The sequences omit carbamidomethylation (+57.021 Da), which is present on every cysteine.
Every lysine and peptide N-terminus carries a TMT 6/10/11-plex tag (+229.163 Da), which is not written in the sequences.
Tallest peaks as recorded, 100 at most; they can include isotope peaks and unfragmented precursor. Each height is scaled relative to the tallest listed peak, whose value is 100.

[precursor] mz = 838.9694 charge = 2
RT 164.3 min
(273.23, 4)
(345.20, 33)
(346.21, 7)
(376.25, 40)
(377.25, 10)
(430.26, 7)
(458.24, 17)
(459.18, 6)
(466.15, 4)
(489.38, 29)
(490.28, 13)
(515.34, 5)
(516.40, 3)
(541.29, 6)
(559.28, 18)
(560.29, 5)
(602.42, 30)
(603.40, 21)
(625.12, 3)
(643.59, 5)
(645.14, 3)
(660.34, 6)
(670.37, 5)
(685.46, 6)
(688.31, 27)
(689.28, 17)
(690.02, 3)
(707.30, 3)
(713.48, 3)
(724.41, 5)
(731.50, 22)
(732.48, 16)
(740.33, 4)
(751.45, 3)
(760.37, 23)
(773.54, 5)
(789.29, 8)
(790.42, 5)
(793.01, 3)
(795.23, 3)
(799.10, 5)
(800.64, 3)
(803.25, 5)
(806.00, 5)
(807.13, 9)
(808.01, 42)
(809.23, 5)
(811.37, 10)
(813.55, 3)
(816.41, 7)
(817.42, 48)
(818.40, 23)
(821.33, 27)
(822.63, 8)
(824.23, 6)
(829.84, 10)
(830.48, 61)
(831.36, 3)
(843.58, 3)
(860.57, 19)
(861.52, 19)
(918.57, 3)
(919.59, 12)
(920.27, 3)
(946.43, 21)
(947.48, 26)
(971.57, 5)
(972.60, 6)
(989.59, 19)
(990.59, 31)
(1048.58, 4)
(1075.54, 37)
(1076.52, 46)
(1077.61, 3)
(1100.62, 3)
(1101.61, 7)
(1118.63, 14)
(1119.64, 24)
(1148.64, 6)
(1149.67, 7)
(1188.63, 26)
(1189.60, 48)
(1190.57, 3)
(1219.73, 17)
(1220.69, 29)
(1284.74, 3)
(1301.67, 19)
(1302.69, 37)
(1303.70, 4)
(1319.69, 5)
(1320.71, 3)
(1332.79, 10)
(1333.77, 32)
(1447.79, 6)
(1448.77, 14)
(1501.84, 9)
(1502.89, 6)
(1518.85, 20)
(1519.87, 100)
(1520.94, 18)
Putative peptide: DLTEEEELLK (0.90); alternatively DITEEEELLK (0.10)
Modified residues: only the fixed ones
Chemical formula: C68[13C]8H127N13[15N]2O26
Mass error: -2.6 ppm
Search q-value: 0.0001
Neutral mass: 1675.924 Da
Order taken from the database: none
Fragment matches (top candidate):
m/z 345.20: b1
m/z 376.25: y1
m/z 377.25: y1 isotope
m/z 430.26: a2
m/z 458.24: b2
m/z 459.18: b2 isotope
m/z 489.38: y2
m/z 541.29: b3-18
m/z 559.28: b3
m/z 560.29: b3 isotope
m/z 602.42: y3
m/z 660.34: a4
m/z 670.37: b4-18
m/z 688.31: b4
m/z 713.48: y4-18
m/z 731.50: y4
m/z 817.42: b5
m/z 818.40: b5 isotope
m/z 829.84: p-18^2+
m/z 843.58: y5-17
m/z 860.57: y5
m/z 946.43: b6
m/z 971.57: y6-18
m/z 972.60: y6-17
m/z 989.59: y6
m/z 1075.54: b7
m/z 1100.62: y7-18
m/z 1101.61: y7-17
m/z 1118.63: y7
m/z 1188.63: b8
m/z 1219.73: y8
m/z 1301.67: b9
m/z 1332.79: y9

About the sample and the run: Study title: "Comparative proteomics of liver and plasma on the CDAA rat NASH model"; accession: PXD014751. Sample source (organism): Rattus norvegicus. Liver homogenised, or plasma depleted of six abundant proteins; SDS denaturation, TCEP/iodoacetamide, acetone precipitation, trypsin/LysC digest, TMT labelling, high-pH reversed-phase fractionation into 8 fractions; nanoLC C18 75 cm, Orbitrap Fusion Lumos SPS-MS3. The sample: strain: Han Wistar (RjHan:WI); time: 12 weeks on diet; diet: CDAA and CSAA animals mixed in one TMT plex. Proteins were digested with trypsin. The peptide ions were fragmented by CID; the mass spectrometer was Orbitrap Fusion Lumos. Fragment m/z values are accurate only to about 0.5.